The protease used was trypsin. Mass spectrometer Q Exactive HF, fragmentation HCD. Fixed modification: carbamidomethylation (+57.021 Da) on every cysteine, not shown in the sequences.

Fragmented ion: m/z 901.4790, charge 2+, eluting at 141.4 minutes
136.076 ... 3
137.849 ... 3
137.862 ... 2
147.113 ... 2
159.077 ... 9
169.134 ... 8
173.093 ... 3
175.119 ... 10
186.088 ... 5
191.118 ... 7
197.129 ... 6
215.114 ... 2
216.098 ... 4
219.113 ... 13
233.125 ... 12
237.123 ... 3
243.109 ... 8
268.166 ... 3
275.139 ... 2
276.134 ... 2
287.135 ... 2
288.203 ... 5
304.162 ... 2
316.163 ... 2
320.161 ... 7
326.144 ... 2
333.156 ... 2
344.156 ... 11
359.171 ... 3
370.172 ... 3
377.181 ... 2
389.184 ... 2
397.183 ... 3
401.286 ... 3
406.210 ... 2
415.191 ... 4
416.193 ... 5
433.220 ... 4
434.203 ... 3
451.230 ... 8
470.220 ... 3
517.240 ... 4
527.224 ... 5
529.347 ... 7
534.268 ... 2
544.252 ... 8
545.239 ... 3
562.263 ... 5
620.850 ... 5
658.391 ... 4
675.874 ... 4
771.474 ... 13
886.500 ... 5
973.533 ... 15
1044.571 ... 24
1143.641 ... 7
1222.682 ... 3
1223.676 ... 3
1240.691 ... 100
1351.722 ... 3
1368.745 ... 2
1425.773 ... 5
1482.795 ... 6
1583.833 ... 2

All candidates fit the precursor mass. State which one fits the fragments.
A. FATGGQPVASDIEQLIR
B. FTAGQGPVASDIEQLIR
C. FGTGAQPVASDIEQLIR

(A)
Matched ions (b and y): 21 for A, 17 for B and 15 for C.

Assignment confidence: very strong
Matched peaks:
* 1240.691 = y11
* 1044.571 = y9
* 973.533 = y8
* 219.113 = b2
* 771.474 = y6
* 344.156 = internal TGGQ
* 175.119 = y1
* 159.077 = internal TG
* 243.109 = internal GGQ
* 169.134 = internal PV-CO
* 544.252 = b6-H2O
* 320.161 = b3
* 529.347 = y4
* 191.118 = a2
* 1143.641 = y10
* 197.129 = internal PV
* 1482.795 = y14
* 886.500 = y7
* 288.203 = y2
* 1425.773 = y13
* 620.850 = y11++
* 562.263 = b6
* 186.088 = internal GQ
* 416.193 = b5-H2O
* 216.098 = internal TGG
* 675.874 = y12-H2O++
* 658.391 = y5
* 434.203 = b5
* 173.093 = internal AT
* 401.286 = y3
* 1351.722 = y12-NH3
* 1223.676 = y11-NH3
* 1222.682 = y11-H2O
* 545.239 = b6-NH3
* 268.166 = internal PVA
* 359.171 = b4-H2O
* 406.210 = a5
* 1368.745 = y12
* 1583.833 = y15
* 287.135 = internal ATGG
* 534.268 = a6
* 377.181 = b4